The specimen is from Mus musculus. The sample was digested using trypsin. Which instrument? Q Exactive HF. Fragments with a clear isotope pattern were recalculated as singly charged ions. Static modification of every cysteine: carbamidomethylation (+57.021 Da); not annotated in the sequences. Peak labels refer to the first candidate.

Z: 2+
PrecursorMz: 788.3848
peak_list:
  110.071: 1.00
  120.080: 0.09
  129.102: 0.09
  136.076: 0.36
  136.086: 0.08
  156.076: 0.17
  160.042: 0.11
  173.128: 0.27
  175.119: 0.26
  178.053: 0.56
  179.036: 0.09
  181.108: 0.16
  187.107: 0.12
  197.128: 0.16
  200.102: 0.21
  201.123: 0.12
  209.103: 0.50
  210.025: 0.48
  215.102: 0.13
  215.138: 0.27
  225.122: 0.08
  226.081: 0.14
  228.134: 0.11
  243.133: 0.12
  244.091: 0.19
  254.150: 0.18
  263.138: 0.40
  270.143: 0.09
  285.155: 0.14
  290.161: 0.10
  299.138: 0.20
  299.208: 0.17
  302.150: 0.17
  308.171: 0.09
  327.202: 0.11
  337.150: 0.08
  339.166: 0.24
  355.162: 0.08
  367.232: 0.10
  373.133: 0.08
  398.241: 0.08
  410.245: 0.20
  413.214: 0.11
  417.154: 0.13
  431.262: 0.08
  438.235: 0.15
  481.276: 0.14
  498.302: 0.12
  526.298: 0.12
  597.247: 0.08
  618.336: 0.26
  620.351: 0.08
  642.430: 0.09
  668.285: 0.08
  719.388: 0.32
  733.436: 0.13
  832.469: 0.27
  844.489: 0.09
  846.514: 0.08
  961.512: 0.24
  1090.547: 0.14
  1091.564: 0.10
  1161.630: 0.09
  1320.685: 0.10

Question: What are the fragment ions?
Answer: 175.119 [y1], 618.336 [y5], 719.388 [y6], 832.469 [y7], 961.512 [y8], 1090.547 [y9], 243.133 [b2], 225.122 [b2-H2O], 339.166 [b3-H2O], 597.247 [b5-H2O], 215.138 [a2], 373.133 [int(NEE)]

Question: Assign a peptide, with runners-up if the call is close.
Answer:
  EINEEELTGCILR 99%

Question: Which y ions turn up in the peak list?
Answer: y1, y5, y6, y7, y8 and y9.

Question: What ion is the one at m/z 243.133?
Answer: m/z 243.133 is due to b2, that is, the first 2 residues (EI), charge 1+.